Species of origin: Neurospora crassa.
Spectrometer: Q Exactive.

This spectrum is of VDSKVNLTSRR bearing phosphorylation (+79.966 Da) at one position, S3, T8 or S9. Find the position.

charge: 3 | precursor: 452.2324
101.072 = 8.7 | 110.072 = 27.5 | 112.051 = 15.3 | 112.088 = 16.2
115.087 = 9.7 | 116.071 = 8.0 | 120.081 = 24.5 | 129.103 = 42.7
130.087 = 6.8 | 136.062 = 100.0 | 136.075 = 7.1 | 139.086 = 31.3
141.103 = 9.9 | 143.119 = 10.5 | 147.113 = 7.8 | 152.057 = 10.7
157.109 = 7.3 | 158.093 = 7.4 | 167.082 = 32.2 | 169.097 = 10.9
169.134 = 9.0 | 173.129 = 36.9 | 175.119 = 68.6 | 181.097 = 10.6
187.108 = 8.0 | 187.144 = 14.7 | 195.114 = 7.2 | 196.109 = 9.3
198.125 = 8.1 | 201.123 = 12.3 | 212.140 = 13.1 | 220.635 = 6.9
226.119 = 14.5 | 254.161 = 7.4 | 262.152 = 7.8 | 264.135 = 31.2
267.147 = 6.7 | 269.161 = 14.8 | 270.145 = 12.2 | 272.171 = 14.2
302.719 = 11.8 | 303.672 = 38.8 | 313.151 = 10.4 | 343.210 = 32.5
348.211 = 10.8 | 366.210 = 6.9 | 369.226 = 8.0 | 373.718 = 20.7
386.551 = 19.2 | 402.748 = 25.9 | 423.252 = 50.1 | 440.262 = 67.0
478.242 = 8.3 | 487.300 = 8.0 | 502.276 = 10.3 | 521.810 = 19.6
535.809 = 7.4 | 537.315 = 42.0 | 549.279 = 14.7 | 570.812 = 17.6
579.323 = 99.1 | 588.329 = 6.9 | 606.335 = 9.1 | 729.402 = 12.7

y6++ at 373.718, y7++ at 423.252 and y8++ at 487.300: consistent with S3, not with T8. S3 accounts for y6++ at 373.718, y7++ at 423.252 and y8++ at 487.300, which S9 cannot do. With the modification at S3, the peptide reads VDS(+79.97)KVNLTSRR.

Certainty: 99%
Labelled peaks: 579.32 is y10-H3PO4++, 175.12 is y1+, 423.25 is y7++, 373.72 is y6++, 521.81 is y9-H3PO4++, 112.09 is imm(R-NH3), 729.40 is y6-NH3+, 502.28 is y4-NH3+, 187.11 is a2+, 487.30 is y8++, 158.09 is y1-NH3+, 157.11 is y1-H2O+